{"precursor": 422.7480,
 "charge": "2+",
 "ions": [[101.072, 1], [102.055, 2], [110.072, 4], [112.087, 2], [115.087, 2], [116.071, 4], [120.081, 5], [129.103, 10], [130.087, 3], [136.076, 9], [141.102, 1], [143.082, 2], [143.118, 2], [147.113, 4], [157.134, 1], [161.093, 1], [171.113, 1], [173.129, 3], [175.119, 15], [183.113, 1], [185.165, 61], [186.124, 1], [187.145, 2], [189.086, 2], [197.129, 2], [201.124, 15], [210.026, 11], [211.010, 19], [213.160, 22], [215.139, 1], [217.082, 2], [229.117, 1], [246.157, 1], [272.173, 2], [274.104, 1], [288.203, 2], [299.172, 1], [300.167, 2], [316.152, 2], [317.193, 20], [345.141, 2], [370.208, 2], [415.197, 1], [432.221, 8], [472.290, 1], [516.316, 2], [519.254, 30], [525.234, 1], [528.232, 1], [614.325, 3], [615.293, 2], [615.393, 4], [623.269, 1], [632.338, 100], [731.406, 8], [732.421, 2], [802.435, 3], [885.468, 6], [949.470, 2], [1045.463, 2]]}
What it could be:
1) LVLSDAAR (confidence 99%)
Elemental formula: C36H65N11O12
Theoretical neutral mass: 843.4814 Da
Explained intensity: 70%
Bonds covered: 7 of 7
Protein: phenylalanine--tRNA ligase (Tb11.01.5710, Q382C5)
Residues: 138-145
Residues whose order the peaks leave open: none
Interpreted peaks: imm. R-NH3 at 112.09, internal AA-CO at 115.09, internal AA at 143.08, internal LS-CO at 173.13, y1 at 175.12, internal LS-H2O at 183.11, a2 at 185.17, internal LS at 201.12, b2 at 213.16, y2 at 246.16, internal SDA at 274.10, y3-NH3 at 300.17, internal LSD at 316.15, y3 at 317.19, internal SDAA at 345.14, y4-NH3 at 415.20, y4 at 432.22, y5 at 519.25, y6-H2O at 614.33, y6 at 632.34, y7 at 731.41

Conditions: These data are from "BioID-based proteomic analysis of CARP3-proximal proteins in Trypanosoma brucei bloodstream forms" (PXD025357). The sample analysed here came from Trypanosoma brucei. Conditions of this sample: material: cells; time: bloodstream form. Digestion protease: trypsin. Spectra were acquired on Q Exactive. The peak lists were processed by MaxQuant, which moves fragments of known charge to their 1+ m/z.